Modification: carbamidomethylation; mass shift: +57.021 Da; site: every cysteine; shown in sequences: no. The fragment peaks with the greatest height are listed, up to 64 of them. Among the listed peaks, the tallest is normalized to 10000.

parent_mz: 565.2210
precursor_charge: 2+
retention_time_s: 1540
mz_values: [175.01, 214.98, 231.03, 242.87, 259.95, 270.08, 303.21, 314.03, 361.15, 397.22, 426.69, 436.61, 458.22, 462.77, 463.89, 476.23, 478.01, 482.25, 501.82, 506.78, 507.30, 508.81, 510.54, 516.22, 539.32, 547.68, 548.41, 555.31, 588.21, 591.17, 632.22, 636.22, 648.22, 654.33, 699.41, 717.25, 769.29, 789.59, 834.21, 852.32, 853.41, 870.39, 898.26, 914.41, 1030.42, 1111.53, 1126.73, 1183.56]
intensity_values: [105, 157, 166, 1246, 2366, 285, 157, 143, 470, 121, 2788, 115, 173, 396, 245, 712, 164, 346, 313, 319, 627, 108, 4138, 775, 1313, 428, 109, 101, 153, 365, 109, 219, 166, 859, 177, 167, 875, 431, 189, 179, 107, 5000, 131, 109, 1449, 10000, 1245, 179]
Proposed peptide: VCTDDGSYGR
Confidence in the match: secure, 99%
Modifications: only the fixed ones; Elemental formula: C44H68N14O19S; Error: -20.5 ppm; Matched intensity: 43%; Source protein: Oxidoreductase domain-containing protein (dnm_073740, A0A975BTD4); Residues: 155-164
Peak annotations:
870.39 → y_8
426.69 → y_8-H2O++
259.95 → b_2
1030.42 → y_9
539.32 → y_5
769.29 → y_7
654.33 → y_6
476.23 → b_4
361.15 → b_3
591.17 → b_5
482.25 → y_4
506.78 → y_9-H2O++
270.08 → y_5++
636.22 → y_6-H2O
648.22 → b_6

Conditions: Species of origin: Desulfonema magnum str. Montpellier. Experimental condition: material: cells; medium: benzoate; extract: whole-cell lysate, in-solution tryptic digest (shotgun). Proteins were digested with trypsin. The experiment used Bruker Daltonics amaZon series as its mass spectrometer. The fragment scans are low resolution (about ±0.5 m/z).